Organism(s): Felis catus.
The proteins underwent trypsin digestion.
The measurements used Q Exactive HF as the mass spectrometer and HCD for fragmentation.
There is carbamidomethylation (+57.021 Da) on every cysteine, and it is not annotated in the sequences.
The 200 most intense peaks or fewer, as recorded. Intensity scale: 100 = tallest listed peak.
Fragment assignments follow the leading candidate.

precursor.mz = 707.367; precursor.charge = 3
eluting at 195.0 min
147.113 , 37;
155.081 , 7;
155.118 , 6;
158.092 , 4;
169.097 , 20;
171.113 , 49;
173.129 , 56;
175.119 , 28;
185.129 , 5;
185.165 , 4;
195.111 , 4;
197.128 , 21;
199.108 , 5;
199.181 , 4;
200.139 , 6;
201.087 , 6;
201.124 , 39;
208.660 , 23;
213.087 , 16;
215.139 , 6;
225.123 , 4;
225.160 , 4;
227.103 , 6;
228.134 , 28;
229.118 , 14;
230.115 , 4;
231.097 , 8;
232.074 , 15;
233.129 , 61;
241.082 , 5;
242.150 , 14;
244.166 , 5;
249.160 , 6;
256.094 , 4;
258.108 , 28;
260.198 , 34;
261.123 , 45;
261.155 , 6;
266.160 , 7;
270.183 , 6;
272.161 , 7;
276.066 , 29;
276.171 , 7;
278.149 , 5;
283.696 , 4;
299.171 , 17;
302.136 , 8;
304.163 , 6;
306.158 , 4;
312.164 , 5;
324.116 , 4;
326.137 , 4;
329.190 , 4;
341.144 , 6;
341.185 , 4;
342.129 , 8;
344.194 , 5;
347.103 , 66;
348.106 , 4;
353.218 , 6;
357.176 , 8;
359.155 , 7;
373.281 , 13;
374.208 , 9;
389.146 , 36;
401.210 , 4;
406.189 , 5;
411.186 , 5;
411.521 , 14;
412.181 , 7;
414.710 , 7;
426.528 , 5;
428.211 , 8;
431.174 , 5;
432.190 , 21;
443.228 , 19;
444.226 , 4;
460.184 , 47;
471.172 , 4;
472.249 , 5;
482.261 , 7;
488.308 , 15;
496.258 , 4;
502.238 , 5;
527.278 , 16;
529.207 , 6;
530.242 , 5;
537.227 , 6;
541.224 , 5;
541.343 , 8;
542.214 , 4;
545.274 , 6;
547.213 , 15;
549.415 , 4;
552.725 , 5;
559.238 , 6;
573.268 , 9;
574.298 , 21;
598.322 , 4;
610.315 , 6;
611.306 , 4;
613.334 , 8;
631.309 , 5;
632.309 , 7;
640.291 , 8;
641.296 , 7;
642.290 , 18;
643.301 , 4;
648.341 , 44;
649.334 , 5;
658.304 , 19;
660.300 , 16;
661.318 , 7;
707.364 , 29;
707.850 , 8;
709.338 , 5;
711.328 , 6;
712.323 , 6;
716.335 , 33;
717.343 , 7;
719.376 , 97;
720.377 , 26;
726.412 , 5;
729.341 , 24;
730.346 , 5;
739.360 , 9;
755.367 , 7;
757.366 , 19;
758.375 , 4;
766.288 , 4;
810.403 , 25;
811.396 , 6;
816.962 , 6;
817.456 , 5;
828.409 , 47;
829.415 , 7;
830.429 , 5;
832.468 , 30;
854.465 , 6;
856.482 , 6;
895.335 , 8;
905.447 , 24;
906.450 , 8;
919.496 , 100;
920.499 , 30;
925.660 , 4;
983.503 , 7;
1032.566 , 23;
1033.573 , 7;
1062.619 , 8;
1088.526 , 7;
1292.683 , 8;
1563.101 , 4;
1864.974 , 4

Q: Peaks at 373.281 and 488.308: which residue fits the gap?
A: The peaks are 115.027 apart, matching aspartate (D) with residue mass 115.027.

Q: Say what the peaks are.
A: y1 147.113; b2 171.113; y2 260.198; b3 270.183; internal SIA 272.161; internal AVQ 299.171; internal TEA 302.136; internal QET-H2O 341.144; internal ACD 347.103; internal ACD M+1 348.106; internal VQE 357.176; internal QET 359.155; y3 373.281; internal PYI 374.208; internal CDL 389.146; internal SIAC 432.190; internal IACD 460.184; y4 488.308; b5 527.278; y10²⁺ 598.322; b6-H2O 610.315; b6-NH3 611.306; y5-NH3 631.309; y5 648.341; y6 719.376; y6 M+1 720.377; b7-H2O 739.360; b7 757.366; b7 M+1 758.375; b8-H2O 810.403; b8-NH3 811.396; b8 828.409; b8 M+1 829.415; y7 832.468; y8 919.496; y8 M+1 920.499; y9 1032.566; y9 M+1 1033.573; b10 1088.526; y11 1292.683

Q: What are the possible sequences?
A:
* VAVQETEAPYISIACDLIK (confident, 99%)

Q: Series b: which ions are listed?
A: b2, b3, b5, b7, b8 and b10.

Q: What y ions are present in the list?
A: y1, y2, y3, y4, y5, y6, y7, y8, y9, y10 and y11.

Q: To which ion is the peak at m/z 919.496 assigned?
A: Peak at m/z 919.496, assigned y8: the last 8 residues (SIACDLIK), charge 1+.